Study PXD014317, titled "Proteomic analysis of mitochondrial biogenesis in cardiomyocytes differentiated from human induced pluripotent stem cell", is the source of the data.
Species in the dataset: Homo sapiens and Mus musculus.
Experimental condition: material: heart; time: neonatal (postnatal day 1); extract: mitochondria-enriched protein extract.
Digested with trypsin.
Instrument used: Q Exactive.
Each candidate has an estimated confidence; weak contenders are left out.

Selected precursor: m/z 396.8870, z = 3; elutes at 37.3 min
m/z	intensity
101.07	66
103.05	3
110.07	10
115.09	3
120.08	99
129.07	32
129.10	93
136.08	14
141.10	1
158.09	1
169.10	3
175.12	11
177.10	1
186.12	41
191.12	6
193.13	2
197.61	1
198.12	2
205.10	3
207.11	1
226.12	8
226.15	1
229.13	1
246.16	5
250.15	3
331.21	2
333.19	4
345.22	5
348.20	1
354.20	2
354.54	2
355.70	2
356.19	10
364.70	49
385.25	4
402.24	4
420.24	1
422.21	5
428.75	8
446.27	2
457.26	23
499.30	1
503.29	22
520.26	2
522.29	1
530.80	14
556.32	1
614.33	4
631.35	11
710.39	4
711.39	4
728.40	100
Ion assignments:
mz,ion
175.12,y1
246.16,y2
345.22,y3
446.27,y4
503.29,y5
631.35,y6
728.40,y7
364.70,y7++
428.75,y8++
457.26,y9++
530.80,y10++
354.20,y10+++
129.07,b2
158.09,y1-NH3
229.13,y2-NH3
614.33,y6-NH3
710.39,y7-H2O
355.70,y7-H2O++
356.19,y7-NH3++
522.29,y10-NH3++
101.07,a2
177.10,internal FG-CO
186.12,internal GK
198.12,internal PQ-CO
205.10,internal FG
226.12,internal PQ
226.15,internal KP
333.19,internal FGK
120.08,imm. F
354.54,y10+++ isotope
Peptide matches: {"GAFGKPQGTVAR": "firm, 99%"}
Theoretical neutral mass: 1187.6411 Da
Error: -1.6 ppm
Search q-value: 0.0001
Residues whose order the peaks leave open: G1-A2